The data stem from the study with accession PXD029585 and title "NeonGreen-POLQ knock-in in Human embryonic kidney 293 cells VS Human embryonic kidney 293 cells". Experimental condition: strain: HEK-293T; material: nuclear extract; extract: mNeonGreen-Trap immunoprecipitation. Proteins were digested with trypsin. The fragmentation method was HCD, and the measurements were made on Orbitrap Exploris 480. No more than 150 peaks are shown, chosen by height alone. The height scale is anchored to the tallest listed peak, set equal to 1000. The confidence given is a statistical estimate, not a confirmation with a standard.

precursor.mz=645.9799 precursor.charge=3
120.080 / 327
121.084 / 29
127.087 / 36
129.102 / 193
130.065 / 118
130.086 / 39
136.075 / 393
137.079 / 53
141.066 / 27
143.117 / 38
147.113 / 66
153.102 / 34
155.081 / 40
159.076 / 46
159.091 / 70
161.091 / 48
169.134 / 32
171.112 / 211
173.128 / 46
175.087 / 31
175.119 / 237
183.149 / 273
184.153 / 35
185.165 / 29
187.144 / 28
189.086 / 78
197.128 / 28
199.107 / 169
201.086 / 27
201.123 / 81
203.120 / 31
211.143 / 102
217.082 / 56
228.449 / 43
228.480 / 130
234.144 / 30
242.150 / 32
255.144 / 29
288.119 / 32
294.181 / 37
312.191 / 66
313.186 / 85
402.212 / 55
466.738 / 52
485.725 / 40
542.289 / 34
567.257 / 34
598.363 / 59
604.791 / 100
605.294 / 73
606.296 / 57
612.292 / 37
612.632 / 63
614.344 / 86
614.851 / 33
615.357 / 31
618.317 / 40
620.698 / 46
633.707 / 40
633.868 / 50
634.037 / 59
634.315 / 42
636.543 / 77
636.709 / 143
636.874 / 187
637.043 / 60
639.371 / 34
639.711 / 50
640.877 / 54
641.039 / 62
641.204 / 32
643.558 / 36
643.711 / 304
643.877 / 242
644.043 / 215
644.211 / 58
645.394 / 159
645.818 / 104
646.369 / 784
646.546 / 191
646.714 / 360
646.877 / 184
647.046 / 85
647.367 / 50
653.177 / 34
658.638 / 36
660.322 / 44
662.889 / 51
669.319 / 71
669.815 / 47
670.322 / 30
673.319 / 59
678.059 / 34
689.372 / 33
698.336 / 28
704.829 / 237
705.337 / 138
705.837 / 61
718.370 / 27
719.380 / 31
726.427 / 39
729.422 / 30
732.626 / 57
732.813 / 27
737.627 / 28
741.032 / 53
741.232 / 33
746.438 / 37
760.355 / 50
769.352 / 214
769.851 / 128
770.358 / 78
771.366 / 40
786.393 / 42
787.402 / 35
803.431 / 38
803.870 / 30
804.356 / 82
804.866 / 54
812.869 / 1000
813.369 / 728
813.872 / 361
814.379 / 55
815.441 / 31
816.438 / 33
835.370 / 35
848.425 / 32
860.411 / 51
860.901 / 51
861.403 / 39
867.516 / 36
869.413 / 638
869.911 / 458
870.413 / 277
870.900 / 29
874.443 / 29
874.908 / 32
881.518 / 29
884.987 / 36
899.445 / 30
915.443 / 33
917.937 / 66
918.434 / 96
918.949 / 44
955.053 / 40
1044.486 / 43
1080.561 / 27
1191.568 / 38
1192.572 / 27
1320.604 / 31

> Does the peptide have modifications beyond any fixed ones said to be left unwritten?
No reportable modification.

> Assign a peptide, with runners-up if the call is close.
#1 TPLSEAEFEEIMNRNR [almost certain]

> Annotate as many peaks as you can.
imm(F) 120.080
imm(F) 13C 121.084
a2 171.112
internal LS-CO 173.128
y1 175.119
internal PL-CO 183.149
internal PL-CO 13C 184.153
internal SE-CO 189.086
b2 199.107
internal EA 201.086
internal LS 201.123
internal PL 211.143
internal SE 217.082
internal SEA 288.119
b3-H2O 294.181
b3 312.191
y6^2+ 402.212
y7^2+ 466.738
y9^2+ 604.791
y9^2+ 13C 605.294
y15^3+ 612.292
y15^3+ 13C 612.632
y10^2+ 669.319
y10^2+ 13C 669.815
y10^2+ 13C2 670.322
y5-NH3 673.319
y11^2+ 704.829
y11^2+ 13C 705.337
y11^2+ 13C2 705.837
y12-H2O^2+ 760.355
y12^2+ 769.352
y12^2+ 13C 769.851
y12^2+ 13C2 770.358
y6-NH3 786.393
y6-NH3 13C 787.402
y6 803.431
y13-H2O^2+ 803.870
y13-NH3^2+ 804.356
y13^2+ 812.869
y13^2+ 13C 813.369
y13^2+ 13C2 813.872
y13^2+ 13C3 814.379
y14-H2O^2+ 860.411
y14-NH3^2+ 860.901
y14-NH3^2+ 13C 861.403
y14^2+ 869.413
y14^2+ 13C 869.911
y14^2+ 13C2 870.413
y7-NH3 915.443
y15^2+ 917.937
y15^2+ 13C 918.434
y8-NH3 1044.486
y9-NH3 1191.568
y9-NH3 13C 1192.572
y10-NH3 1320.604